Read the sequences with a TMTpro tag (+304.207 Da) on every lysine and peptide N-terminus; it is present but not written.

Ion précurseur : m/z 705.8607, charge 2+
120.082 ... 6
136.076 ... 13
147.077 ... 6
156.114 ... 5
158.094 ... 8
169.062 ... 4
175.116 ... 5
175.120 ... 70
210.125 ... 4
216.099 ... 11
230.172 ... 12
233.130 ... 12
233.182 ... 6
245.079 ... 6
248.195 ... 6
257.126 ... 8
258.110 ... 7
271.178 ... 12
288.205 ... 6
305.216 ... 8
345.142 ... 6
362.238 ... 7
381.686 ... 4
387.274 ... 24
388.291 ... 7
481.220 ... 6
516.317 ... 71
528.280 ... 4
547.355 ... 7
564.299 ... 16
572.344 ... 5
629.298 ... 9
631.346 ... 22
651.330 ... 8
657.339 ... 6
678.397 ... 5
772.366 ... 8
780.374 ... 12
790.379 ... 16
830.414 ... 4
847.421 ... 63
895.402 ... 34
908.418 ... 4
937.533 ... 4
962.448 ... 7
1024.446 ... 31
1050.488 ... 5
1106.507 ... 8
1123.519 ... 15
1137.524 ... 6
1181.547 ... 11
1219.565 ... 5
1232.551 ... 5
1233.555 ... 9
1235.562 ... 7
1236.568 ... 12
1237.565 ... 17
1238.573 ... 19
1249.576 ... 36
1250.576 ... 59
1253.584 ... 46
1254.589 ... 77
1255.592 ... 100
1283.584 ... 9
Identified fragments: y1-NH3 158.094, y1 175.120, y2-NH3 271.178, y2 288.205, whole tag 305.216, b1 362.238, y3 387.274, y4 516.317, b3 564.299, y5 631.346, b4 651.330, b5 780.374, y7 847.421, b6 895.402, y8 962.448, b7 1024.446, b8 1123.519
Plausible peptides: {"GSDSEDEVLR": "99%"}
Modifications: only the fixed ones
Chemical formula: C51[13C]7H96N14[15N]2O24
Calculated monoisotopic mass: 1409.6959 Da
Precursor error: +7.8 ppm
Matched intensity: 39%
Backbone bonds with an ion: 9 of 9
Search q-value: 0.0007
From protein: RNA polymerase-associated protein LEO1 (Leo1, Q5XJE5)
Location: 277-286
Protein's organism: Mus musculus
Observed mass: 1409.707 Da
Stretches of unproven order: none

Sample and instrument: Origin (species): Mus musculus. Sample conditions: run type: fraction series; material: hippocampus; fraction: 8. Proteins were cut into peptides with trypsin. Peptides were fragmented with HCD and the spectra were recorded on Orbitrap Exploris 480.